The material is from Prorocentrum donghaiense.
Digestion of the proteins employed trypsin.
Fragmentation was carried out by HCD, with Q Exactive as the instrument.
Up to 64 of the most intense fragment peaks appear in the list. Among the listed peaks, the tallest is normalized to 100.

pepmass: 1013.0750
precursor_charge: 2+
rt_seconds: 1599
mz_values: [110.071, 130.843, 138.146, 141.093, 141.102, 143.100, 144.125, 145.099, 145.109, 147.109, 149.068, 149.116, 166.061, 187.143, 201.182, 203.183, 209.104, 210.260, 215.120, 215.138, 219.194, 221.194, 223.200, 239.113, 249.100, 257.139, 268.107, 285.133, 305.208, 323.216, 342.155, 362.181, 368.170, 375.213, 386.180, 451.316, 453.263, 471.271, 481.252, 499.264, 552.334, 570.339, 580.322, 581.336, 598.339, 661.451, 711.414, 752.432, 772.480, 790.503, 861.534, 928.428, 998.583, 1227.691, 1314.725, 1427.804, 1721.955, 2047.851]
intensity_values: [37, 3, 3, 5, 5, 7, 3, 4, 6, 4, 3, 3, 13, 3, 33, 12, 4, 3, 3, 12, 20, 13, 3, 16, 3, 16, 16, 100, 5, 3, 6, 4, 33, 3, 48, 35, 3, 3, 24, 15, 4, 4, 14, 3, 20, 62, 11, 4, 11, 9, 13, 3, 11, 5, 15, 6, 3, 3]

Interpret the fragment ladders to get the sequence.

The precursor's neutral mass is 2024.135 Da, given m/z 1013.0750 and charge 2+.

The y-ion series, read from the C-terminus, with a start of 19.018 (water plus a proton):
y1 451.316: +432.298 = K(+304.21)
y3 661.451: +210.135 = a gap that may be L/I + P (this step gives no order)
y4 790.503: +129.052 = E
y5 861.534: +71.031 = A
y6 998.583: +137.049 = H
y8 1227.691: +229.108 = a gap that may be Q + T (this step gives no order)
y9 1314.725: +87.034 = S
y10 1427.804: +113.079 = L/I
From the final y ion to the whole peptide (MH+): 597.34 = residues left unassigned

b ladder as read from the N-terminus, with a proton (1.007) as the base:
b2 285.133: +284.126 = a gap that may be F + H (this step gives no order)
b3 386.180: +101.047 = T
b4 499.264: +113.084 = L/I
b5 598.339: +99.075 = V
b6 711.414: +113.075 = L/I

These singly charged ions give only part of the sequence: <284.126>TLVLS<229.108>HAE<210.135>K[iTRAQ8plex]. I and L are not distinguished.

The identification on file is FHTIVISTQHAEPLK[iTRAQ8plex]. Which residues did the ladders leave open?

Gap 284.126 -> FH (284.127)
Gap 229.108 -> TQ (229.106)
Gap 210.135 -> PL (210.137)
Peptide mass: 2024.136 Da (calculated).

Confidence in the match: almost certain
Peak identities: 110.071: Imm-H, 187.143: internal TI-CO, 209.104: internal HA, 215.138: internal TI, 239.113: internal HT, 257.139: a2+, 285.133: b2+, 368.170: b3-H2O+, 386.180: b3+, 451.316: y1+, 471.271: a4+, 481.252: b4-H2O+, 499.264: b4+, 570.339: a5+, 580.322: b5-H2O+, 598.339: b5+, 661.451: y3+, 711.414: b6+, 772.480: y4-H2O+, 790.503: y4+, 861.534: y5+, 998.583: y6+, 1227.691: y8+, 1314.725: y9+, 1427.804: y10+